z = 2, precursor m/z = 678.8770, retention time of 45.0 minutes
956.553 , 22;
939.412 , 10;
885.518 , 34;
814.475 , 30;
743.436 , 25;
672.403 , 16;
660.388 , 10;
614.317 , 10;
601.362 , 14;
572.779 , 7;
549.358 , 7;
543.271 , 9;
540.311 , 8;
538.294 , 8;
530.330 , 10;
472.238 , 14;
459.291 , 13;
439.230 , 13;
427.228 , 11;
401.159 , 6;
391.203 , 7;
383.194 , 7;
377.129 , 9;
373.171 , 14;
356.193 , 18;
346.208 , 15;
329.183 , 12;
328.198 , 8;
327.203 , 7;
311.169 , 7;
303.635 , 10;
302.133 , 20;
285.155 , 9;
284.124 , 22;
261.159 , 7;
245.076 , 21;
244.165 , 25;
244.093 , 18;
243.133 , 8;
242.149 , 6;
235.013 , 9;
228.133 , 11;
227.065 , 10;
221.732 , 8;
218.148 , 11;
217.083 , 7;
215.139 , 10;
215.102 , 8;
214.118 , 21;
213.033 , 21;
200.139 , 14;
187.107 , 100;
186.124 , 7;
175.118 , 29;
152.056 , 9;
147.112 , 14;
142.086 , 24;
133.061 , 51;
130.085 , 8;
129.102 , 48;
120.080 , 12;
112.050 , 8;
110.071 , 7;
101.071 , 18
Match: VDK[Carboxymethyl]AAAAAAALQAK - moderate
Peak assignments: 187.107: a2+, 129.102: y1-H2O+, 885.518: y10+, 814.475: y9+, 743.436: y8+, 956.553: y11+, 214.118: int AAA, 101.071: imm(Q), 672.403: y7+, 346.208: y3+, 200.139: y2-H2O+, 373.171: int DK[Carboxymethyl]A, 147.112: y1+, 472.238: b4+, 601.362: y6+, 459.291: y4+, 329.183: y3-NH3+, 218.148: y2+, 614.317: b6+, 530.330: y5+, 543.271: b5+, 285.155: int AAAA, 130.085: y1-NH3+, 328.198: y7-NH3++, 215.102: b2+, 327.203: int AAAL, 383.194: b3-H2O+

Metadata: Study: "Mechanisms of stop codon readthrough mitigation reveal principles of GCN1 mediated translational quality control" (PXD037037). The study covers Caenorhabditis elegans and Homo sapiens. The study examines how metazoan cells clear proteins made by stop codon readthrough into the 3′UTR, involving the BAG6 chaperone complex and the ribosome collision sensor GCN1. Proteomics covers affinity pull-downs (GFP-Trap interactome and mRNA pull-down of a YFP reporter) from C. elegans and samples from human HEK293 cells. enzyme=trypsin. Instrument: Q Exactive HF (fragmentation by HCD).